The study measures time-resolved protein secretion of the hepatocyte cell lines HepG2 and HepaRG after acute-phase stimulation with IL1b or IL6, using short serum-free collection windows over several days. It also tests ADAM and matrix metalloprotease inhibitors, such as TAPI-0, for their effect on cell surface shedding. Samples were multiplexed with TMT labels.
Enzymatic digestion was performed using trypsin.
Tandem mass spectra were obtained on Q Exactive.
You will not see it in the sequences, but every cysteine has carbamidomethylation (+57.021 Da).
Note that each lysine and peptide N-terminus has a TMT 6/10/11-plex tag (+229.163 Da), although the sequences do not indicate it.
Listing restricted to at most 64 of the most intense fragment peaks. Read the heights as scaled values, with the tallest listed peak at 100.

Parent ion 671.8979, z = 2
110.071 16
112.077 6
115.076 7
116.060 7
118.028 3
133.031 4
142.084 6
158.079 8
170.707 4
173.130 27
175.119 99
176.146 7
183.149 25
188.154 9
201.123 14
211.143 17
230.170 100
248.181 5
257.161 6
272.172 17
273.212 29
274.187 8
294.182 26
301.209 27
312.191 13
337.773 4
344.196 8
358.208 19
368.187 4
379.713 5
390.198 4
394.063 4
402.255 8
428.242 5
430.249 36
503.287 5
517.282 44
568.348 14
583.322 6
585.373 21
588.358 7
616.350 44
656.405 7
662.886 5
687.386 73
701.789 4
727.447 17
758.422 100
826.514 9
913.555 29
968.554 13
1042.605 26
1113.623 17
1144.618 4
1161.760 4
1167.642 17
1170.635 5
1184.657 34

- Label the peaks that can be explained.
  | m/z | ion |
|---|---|
| 173.130 | internal TV-CO |
| 175.119 | y1 |
| 183.149 | internal PI-CO |
| 201.123 | internal TV |
| 211.143 | internal PI |
| 230.170 | intact tag |
| 257.161 | y2-NH3 |
| 273.212 | a1 |
| 274.187 | y2 |
| 294.182 | internal PIT-H2O |
| 301.209 | b1 |
| 312.191 | internal PIT |
| 358.208 | y3-NH3 |
| 402.255 | a2 |
| 430.249 | b2 |
| 517.282 | b3 |
| 568.348 | y5-NH3 |
| 585.373 | y5 |
| 588.358 | a4 |
| 616.350 | b4 |
| 656.405 | y6 |
| 662.886 | precursor-H2O²⁺ |
| 687.386 | b5 |
| 727.447 | y7 |
| 758.422 | b6 |
| 826.514 | y8 |
| 913.555 | y9 |
| 968.554 | b8 |

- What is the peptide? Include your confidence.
  #1 AESVAAPITVR (confidence 0.99)

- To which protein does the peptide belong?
  Ubiquitin carboxyl-terminal hydrolase 47 (USP47, Q96K76), residues 725 to 735.

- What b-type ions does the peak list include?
  b1, b2, b3, b4, b5, b6 and b8.

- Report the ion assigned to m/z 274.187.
  Identity of m/z 274.187: y2 - the last 2 residues (VR), charge 1+.